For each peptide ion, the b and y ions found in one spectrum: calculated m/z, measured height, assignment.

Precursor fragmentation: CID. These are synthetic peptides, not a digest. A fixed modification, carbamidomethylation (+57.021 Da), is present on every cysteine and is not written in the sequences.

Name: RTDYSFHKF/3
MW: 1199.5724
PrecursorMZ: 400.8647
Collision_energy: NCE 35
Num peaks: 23
129.5817 60 b2²⁺
166.0863 70 y1
187.0951 10 b3²⁺
216.1237 40 y3²⁺
268.6268 20 b4²⁺
289.6579 100 y4²⁺
294.1812 110 y2
312.1428 50 b5²⁺
333.1739 110 y5²⁺
373.1830 999 b3
385.6770 150 b6²⁺
414.7056 969 y6²⁺
431.2401 230 y3
454.2065 50 b7²⁺
472.2191 20 y7²⁺
518.2540 350 b8²⁺
522.7429 10 y8²⁺
536.2463 210 b4
578.3085 180 y4
623.2784 110 b5
665.3406 100 y5
770.3468 40 b6
907.4057 10 b7

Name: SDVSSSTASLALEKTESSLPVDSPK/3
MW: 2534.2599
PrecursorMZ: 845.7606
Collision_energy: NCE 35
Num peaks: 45
302.1347 60 b3
331.1976 40 y3
389.1667 30 b4
446.2245 20 y4
465.2505 10 y9²⁺
476.1987 30 b5
529.7719 10 y10²⁺
545.2930 30 y5
563.2308 10 b6
580.2957 10 y11²⁺
642.3457 460 y6
644.3432 160 y12²⁺
664.2784 30 b7
688.8488 20 b14²⁺
708.8644 110 y13²⁺
735.3156 50 b8
739.3727 120 b15²⁺
755.4298 100 y7
765.4065 110 y14²⁺
800.9250 170 y15²⁺
803.8940 250 b16²⁺
822.3476 50 b9
857.4671 60 y16²⁺
890.9260 80 b18²⁺
900.9831 200 y17²⁺
929.4938 400 y9
935.4316 50 b10
936.5016 300 y18²⁺
947.4680 130 b19²⁺
987.0255 250 y19²⁺
995.9944 20 b20²⁺
1006.4688 70 b11
1030.5415 380 y20²⁺
1045.5286 40 b21²⁺
1058.5364 110 y10
1074.0575 549 y21²⁺
1103.0421 70 b22²⁺
1117.5735 999 y22²⁺
1119.5529 70 b12
1146.5581 20 b23²⁺
1159.5841 100 y11
1167.1078 160 y23²⁺
1195.0845 20 b24²⁺
1248.5955 40 b13
1287.6791 10 y12

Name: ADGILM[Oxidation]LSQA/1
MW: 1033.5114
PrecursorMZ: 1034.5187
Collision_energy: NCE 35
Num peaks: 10
470.2609 20 b5
565.2650 150 y5
617.2963 190 b6
678.3491 180 y6
730.3804 599 b7
791.4332 20 y7
817.4124 410 b8
848.4546 90 y8
945.4710 999 b9
963.4816 30 y9

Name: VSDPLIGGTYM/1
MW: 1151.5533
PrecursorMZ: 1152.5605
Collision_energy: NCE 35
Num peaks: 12
471.1908 20 y4
512.2715 40 b5
528.2123 20 y5
625.3555 609 b6
641.2963 160 y6
682.3770 170 b7
739.3985 160 b8
840.4462 509 b9
851.4332 549 y8
966.4601 160 y9
1003.5095 999 b10
1053.4921 30 y10

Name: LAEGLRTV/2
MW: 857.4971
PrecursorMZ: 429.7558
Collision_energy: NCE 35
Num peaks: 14
185.1284 450 b2
219.1339 60 y2
314.1711 170 b3
337.6952 120 y6²⁺
371.1925 200 b4
373.2138 30 y7²⁺
375.2350 170 y3
484.2766 70 b5
488.3191 90 y4
545.3406 500 y5
640.3777 70 b6
674.3832 999 y6
741.4254 180 b7
745.4203 130 y7

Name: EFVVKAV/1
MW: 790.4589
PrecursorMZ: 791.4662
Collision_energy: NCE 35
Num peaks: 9
277.1183 120 b2
317.2183 160 y3
376.1867 370 b3
416.2867 120 y4
475.2551 320 b4
515.3552 50 y5
603.3501 170 b5
662.4236 30 y6
674.3872 999 b6

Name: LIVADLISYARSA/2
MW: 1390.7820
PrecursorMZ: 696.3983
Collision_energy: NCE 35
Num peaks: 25
227.1754 50 b2
326.2438 40 b3
327.6639 10 y6²⁺
333.1881 120 y3
397.2809 50 b4
404.2252 180 y4
440.7480 20 y8²⁺
512.3079 70 b5
567.2885 250 y5
583.3142 210 y11²⁺
608.3585 999 b11²⁺
625.3920 240 b6
639.8563 80 y12²⁺
651.8745 529 b12²⁺
654.3206 509 y6
738.4760 320 b7
767.4046 200 y7
825.5081 170 b8
880.4887 50 y8
988.5714 70 b9
995.5156 70 y9
1059.6085 120 b10
1066.5527 90 y10
1165.6212 110 y11
1215.7096 180 b11

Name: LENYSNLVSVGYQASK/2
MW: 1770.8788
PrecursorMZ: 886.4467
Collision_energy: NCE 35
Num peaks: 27
305.1819 30 y3
357.1768 30 b3
433.2405 50 y4
520.2402 60 b4
596.3038 80 y5
607.2722 20 b5
653.3253 709 y6
721.3151 30 b6
752.3937 190 y7
765.3834 60 y14²⁺
829.9047 20 y15²⁺
834.3992 120 b7
839.4258 999 y8
933.4677 220 b8
938.4942 400 y9
1020.4996 40 b9
1051.5782 110 y10
1119.5681 130 b10
1165.6212 130 y11
1176.5895 30 b11
1252.6532 220 y12
1339.6528 40 b12
1415.7166 50 y13
1467.7114 30 b13
1529.7594 30 y14
1538.7485 30 b14
1625.7805 20 b15

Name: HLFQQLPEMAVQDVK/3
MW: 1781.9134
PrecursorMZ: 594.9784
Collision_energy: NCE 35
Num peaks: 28
246.1812 20 y2
263.6423 30 b4²⁺
327.6715 150 b5²⁺
361.2082 70 y3
384.2136 370 b6²⁺
395.7100 30 y7²⁺
398.2187 30 b3
432.7400 10 b7²⁺
460.2313 20 y8²⁺
489.2667 80 y4
497.2613 40 b8²⁺
508.7577 999 y9²⁺
526.2772 30 b4
562.7815 160 b9²⁺
565.2997 40 y10²⁺
588.3351 180 y5
598.3000 10 b10²⁺
647.8343 170 b11²⁺
654.3358 420 b5
659.3723 110 y6
711.8635 80 b12²⁺
767.4199 490 b6
769.3770 70 b13²⁺
790.4128 60 y7
818.9113 330 b14²⁺
919.4553 30 y8
993.5153 60 b8
1016.5081 629 y9

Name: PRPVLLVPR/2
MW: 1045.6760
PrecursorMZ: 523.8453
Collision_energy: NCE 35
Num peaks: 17
175.1190 30 y1
242.6657 40 y4²⁺
254.1611 360 b2
272.1717 40 y2
371.2401 20 y3
397.2683 30 y7²⁺
436.7895 20 b8²⁺
450.2823 20 b4
475.3189 70 y8²⁺
484.3242 50 y4
563.3664 20 b5
597.4083 50 y5
676.4504 60 b6
696.4767 10 y6
775.5189 220 b7
793.5294 999 y7
872.5717 40 b8

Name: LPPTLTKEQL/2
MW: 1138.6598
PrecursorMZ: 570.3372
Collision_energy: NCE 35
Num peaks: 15
211.1441 180 b2
308.1969 10 b3
409.2445 50 b4
465.2687 330 y8²⁺
504.7899 290 b9²⁺
513.7951 999 y9²⁺
517.2980 60 y4
522.3286 90 b5
618.3457 90 y5
623.3763 50 b6
731.4298 50 y6
832.4775 30 y7
880.5139 20 b8
929.5302 719 y8
1008.5724 20 b9

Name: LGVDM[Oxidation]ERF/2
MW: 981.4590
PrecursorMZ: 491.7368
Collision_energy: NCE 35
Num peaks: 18
166.0863 80 y1
171.1128 120 b2
270.1812 100 b3
299.6363 20 y4²⁺
322.1874 150 y2
357.1498 50 y5²⁺
385.2082 250 b4
406.6840 490 y6²⁺
409.1973 450 b7²⁺
435.1947 100 y7²⁺
451.2299 280 y3
532.2436 40 b5
598.2654 450 y4
661.2861 40 b6
713.2923 999 y5
812.3607 290 y6
817.3873 60 b7
869.3822 460 y7